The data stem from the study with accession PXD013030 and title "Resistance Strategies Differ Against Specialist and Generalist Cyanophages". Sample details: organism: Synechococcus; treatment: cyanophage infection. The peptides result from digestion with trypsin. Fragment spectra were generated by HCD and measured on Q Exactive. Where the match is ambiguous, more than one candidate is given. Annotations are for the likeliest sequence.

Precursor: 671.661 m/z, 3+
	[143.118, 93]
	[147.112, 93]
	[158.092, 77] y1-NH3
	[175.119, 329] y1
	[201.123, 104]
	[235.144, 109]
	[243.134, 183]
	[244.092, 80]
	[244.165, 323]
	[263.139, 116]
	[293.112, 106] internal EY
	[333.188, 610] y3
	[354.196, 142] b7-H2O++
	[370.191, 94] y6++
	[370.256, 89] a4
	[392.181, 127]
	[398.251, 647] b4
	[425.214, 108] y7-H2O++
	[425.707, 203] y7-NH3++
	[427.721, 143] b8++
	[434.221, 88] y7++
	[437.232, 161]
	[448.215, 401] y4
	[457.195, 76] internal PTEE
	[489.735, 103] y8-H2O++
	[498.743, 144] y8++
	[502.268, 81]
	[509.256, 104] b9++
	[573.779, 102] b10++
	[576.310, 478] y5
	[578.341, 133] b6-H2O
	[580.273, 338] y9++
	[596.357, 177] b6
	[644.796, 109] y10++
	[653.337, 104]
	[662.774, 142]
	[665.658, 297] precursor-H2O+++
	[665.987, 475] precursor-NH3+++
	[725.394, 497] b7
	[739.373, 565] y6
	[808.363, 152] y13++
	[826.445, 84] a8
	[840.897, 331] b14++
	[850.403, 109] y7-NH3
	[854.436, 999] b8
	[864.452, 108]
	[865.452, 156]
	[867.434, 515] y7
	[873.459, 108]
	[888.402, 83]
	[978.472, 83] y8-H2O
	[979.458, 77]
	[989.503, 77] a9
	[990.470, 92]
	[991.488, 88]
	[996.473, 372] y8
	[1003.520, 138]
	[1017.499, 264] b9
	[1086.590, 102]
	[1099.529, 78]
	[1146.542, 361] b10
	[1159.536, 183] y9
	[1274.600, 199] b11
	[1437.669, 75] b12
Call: RAGIPTEEYEQYKDGTR
Reliability: very strong
Monoisotopic mass: 2011.9599 Da
Explained intensity: 79%
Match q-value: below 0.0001